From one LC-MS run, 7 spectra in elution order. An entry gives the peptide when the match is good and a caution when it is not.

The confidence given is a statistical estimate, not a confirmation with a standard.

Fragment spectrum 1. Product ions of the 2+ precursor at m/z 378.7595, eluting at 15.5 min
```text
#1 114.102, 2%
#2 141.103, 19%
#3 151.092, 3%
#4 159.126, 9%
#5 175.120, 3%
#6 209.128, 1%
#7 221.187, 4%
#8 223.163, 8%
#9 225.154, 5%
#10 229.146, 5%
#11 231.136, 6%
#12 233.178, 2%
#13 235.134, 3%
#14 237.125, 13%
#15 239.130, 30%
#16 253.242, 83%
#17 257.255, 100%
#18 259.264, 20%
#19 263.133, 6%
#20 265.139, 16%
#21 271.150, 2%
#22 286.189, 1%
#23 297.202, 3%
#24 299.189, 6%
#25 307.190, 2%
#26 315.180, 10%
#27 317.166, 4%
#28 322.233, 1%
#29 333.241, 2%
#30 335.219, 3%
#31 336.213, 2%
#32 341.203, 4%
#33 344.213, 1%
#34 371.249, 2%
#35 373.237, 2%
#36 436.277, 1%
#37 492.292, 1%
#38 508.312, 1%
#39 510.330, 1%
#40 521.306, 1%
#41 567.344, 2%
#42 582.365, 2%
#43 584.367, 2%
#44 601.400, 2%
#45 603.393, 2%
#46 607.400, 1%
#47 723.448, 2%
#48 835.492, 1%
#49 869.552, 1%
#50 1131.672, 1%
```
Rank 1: unknown

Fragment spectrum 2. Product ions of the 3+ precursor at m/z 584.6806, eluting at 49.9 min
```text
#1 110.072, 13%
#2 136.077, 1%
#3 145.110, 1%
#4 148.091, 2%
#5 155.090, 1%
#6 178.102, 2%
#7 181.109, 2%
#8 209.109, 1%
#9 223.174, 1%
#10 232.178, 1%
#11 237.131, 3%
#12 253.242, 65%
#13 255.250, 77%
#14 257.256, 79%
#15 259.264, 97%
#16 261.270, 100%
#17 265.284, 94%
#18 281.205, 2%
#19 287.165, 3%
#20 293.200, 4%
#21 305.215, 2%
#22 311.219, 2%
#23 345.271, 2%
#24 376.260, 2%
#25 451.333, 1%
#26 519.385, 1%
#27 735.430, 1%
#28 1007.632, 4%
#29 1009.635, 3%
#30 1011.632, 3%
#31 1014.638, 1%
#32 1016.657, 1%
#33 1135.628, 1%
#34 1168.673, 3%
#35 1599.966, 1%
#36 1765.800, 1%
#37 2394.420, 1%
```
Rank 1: [TMTpro]-VQGEAQK[TMTpro]VER
Certainty: about even
Also possible: none
Ion assignments: 305.215 is tag ion

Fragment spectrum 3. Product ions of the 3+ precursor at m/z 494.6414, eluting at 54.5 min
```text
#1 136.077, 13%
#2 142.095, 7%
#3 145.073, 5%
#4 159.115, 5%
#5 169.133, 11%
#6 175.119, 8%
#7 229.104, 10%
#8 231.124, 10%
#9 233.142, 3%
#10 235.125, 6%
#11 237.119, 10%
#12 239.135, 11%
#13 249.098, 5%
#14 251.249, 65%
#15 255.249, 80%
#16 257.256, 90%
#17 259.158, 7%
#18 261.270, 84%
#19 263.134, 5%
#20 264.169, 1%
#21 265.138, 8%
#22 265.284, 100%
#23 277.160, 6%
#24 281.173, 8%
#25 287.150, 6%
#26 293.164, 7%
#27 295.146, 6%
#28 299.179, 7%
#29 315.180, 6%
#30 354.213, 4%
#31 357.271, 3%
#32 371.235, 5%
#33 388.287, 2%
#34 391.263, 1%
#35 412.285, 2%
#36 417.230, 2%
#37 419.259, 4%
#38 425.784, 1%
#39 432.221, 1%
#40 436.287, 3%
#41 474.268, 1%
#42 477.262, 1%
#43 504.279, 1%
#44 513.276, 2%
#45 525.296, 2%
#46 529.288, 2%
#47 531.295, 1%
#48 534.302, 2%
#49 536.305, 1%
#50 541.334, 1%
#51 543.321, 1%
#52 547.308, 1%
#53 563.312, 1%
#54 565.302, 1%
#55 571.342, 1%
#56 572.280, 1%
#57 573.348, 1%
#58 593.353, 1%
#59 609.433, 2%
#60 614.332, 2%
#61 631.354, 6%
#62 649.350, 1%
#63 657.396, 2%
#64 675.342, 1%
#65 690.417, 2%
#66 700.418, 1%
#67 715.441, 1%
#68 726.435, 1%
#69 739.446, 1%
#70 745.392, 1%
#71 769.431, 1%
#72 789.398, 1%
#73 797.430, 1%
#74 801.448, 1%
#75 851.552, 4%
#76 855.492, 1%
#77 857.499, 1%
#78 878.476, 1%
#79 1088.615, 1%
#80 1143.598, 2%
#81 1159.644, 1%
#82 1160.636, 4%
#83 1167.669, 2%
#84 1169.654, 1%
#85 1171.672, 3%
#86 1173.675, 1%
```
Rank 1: [TMTpro]-NK[TMTpro]PYPVR
Certainty: more likely than not
Also possible: none
Ion assignments: 175.119 is y1, 371.235 is y3, 534.302 is y4, 631.354 is y5, 419.259 is b1, 851.552 is b2, 354.213 is y3-NH3, 614.332 is y5-NH3, 391.263 is a1, 136.077 is immonium Y

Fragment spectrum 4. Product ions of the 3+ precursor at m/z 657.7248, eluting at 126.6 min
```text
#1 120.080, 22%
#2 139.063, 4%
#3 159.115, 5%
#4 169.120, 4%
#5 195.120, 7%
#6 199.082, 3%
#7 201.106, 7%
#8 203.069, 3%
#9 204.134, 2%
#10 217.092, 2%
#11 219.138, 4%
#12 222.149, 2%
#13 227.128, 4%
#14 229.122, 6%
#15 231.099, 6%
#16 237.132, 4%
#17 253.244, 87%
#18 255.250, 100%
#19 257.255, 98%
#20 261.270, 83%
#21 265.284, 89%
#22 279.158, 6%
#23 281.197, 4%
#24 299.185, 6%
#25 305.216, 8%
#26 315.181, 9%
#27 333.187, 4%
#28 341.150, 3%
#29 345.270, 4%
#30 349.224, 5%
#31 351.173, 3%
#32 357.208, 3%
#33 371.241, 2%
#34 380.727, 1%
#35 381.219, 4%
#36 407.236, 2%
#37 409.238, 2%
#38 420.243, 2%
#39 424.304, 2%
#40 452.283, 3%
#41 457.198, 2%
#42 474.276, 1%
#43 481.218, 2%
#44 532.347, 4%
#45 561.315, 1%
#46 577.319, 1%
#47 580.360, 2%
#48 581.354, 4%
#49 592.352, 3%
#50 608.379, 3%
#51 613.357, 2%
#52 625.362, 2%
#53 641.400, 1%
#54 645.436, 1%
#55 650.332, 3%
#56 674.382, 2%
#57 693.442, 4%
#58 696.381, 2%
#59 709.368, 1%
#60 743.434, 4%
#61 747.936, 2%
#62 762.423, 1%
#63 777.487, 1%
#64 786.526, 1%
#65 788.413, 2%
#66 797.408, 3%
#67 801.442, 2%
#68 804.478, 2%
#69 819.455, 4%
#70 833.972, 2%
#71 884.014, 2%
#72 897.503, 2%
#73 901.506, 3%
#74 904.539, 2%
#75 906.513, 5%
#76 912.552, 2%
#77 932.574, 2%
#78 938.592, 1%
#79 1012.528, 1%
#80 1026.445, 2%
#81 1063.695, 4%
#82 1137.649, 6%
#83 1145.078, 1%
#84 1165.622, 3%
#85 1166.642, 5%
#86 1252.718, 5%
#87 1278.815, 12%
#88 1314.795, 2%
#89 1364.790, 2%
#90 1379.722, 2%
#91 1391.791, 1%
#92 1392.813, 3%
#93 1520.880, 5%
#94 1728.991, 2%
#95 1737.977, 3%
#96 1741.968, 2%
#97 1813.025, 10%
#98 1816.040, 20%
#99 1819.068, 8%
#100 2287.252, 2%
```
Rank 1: no reliable match

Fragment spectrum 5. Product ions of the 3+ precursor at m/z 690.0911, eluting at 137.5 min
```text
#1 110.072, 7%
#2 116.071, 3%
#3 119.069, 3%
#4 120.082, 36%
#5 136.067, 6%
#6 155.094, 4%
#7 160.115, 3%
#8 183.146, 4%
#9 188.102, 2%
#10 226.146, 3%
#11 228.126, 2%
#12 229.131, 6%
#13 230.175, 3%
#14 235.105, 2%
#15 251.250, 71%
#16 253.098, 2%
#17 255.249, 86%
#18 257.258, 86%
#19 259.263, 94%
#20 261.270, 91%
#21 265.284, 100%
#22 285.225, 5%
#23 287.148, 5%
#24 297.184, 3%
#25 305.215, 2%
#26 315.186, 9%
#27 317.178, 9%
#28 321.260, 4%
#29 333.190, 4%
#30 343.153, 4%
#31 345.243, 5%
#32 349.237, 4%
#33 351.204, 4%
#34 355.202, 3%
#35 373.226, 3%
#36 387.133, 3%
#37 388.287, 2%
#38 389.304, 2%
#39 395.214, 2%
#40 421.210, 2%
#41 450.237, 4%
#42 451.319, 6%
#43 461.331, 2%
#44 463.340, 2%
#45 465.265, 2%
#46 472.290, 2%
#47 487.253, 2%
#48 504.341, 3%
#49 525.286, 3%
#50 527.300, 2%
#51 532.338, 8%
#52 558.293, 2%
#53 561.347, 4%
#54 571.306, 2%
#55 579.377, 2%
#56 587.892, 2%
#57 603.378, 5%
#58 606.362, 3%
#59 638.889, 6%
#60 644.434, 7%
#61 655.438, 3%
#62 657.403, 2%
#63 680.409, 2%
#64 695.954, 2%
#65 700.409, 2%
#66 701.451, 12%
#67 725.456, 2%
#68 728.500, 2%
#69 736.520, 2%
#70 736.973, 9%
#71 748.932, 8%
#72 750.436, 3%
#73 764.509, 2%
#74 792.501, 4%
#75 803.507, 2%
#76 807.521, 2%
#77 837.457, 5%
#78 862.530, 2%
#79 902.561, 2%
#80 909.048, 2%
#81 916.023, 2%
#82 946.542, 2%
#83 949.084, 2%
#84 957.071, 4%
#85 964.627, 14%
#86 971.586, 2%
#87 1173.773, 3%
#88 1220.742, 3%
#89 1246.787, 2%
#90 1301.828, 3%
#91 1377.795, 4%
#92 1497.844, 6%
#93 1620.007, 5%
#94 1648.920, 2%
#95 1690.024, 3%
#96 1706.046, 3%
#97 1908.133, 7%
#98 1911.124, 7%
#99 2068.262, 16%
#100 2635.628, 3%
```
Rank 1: no reliable match

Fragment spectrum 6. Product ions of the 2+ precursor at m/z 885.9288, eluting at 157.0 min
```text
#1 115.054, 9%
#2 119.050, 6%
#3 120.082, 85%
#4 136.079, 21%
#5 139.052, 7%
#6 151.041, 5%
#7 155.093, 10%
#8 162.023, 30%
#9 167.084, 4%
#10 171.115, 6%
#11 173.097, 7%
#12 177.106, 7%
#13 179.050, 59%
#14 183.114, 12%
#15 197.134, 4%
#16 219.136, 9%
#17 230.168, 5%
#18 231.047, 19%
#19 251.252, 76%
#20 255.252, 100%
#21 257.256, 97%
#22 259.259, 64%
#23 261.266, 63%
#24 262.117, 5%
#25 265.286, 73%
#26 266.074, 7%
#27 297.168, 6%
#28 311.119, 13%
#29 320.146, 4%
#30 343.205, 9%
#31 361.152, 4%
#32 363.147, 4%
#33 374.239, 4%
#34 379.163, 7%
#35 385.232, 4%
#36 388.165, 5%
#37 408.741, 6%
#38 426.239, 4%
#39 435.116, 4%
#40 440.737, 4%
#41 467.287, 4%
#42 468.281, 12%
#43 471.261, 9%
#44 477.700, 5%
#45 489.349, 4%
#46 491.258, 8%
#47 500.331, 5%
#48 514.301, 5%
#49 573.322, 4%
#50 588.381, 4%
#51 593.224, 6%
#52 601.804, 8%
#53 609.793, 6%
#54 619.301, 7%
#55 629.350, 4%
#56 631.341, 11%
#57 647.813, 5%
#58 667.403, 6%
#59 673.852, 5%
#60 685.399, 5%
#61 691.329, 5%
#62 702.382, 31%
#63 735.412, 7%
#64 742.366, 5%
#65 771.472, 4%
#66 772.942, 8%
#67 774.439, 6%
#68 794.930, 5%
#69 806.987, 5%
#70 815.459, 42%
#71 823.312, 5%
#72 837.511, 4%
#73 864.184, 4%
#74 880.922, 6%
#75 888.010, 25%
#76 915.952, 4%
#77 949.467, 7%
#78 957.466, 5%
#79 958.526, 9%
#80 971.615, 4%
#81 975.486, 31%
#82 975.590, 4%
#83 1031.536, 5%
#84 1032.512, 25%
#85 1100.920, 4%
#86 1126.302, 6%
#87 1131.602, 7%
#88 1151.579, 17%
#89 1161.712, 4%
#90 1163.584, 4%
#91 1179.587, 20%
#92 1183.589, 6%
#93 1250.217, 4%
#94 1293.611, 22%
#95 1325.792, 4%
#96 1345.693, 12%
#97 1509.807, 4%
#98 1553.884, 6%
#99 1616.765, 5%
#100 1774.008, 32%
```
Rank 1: unknown

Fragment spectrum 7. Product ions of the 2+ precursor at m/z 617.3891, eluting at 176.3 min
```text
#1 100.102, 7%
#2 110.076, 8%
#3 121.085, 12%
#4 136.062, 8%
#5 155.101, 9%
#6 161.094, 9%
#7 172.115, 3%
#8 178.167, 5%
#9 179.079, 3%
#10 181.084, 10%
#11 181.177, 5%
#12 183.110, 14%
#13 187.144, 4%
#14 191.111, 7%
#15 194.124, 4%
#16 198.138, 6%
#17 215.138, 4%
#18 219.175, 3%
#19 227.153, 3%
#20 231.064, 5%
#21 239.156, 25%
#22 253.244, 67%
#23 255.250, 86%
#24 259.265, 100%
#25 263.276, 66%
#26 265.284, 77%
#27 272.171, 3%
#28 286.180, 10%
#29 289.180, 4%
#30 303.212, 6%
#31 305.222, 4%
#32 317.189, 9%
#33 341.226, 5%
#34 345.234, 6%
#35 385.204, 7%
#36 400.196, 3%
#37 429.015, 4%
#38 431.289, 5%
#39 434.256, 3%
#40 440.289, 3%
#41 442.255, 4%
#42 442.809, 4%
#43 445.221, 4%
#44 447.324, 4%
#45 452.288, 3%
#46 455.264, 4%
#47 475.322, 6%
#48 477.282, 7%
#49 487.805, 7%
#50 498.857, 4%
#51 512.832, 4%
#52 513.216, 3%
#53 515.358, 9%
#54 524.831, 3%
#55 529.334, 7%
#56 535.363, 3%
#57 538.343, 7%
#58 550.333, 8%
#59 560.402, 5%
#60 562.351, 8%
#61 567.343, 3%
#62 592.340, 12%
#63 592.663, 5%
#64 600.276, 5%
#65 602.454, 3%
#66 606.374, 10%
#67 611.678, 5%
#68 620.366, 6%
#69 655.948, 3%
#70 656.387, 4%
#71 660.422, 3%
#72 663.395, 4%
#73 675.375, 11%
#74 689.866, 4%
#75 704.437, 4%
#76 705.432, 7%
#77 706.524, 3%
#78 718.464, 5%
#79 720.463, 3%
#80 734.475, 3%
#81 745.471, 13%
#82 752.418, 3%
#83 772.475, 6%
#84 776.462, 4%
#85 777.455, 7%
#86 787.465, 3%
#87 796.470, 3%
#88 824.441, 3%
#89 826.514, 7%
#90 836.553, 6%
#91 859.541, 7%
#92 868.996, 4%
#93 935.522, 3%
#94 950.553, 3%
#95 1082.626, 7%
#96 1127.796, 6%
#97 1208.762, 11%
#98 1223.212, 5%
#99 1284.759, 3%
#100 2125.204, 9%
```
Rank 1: none found

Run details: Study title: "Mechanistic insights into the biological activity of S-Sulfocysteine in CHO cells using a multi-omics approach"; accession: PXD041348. Biological source: Cricetulus griseus. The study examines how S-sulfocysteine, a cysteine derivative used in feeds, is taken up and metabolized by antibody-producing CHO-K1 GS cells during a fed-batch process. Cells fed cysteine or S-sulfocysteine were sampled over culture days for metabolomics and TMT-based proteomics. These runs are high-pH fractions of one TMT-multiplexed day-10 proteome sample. Recorded for this sample: run type: fraction series; strain: CHO-K1 GS; material: cells; extract: tryptic peptides, high pH reversed-phase fraction; fraction: fraction 4. Peptides were generated by digestion with trypsin. Source instrument: timsTOF Pro.